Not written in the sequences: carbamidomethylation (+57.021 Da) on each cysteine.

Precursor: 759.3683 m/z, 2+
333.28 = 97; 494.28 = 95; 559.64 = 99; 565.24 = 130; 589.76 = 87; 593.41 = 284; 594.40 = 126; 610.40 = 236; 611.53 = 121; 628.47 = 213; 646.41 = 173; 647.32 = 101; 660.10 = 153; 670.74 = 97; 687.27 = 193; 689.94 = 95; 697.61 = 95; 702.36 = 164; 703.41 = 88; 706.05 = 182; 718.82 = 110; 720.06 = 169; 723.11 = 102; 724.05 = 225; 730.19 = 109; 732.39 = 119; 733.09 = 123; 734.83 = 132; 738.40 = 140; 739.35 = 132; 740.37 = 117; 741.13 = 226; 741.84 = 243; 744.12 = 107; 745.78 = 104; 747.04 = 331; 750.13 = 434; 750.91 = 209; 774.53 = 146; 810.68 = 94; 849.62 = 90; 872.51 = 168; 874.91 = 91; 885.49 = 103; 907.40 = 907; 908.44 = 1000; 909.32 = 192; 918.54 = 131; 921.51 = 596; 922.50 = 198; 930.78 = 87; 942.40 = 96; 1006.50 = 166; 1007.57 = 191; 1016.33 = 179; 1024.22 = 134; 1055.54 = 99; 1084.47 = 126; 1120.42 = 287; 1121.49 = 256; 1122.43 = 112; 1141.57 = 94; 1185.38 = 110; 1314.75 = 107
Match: FDNGYFQSLLEGK [0.99]
Calculated monoisotopic mass: 1516.7198 Da
Precursor error: +1.5 ppm
Bond coverage: 7 of 12
Protein: Plant heme peroxidase family profile domain-containing protein (KP509_38G029000, A0A8T2Q3F7)
Residues: 340-352
Taxon: Ceratopteris richardii
Order taken from the database: F1-N3, S8-L10, G12-K13
Identified fragments: 921.51 is y8, 750.13 is precursor-H2O++, 628.47 is y11++ or y6-H2O, 922.50 is y8 isotope, 646.41 is y6, 872.51 is b7, 774.53 is y7, 1084.47 is y9, 1314.75 is b11, 1055.54 is b9-NH3, 333.28 is y3, 942.40 is b8-NH3, 1141.57 is y10

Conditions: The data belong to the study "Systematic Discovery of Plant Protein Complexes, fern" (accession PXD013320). Sample species: Ceratopteris richardii. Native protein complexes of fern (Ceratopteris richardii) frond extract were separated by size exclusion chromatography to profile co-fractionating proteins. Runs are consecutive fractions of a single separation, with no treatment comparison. Digestion was done with trypsin. MS instrument: Orbitrap Fusion. Fragment m/z values are accurate only to about 0.5.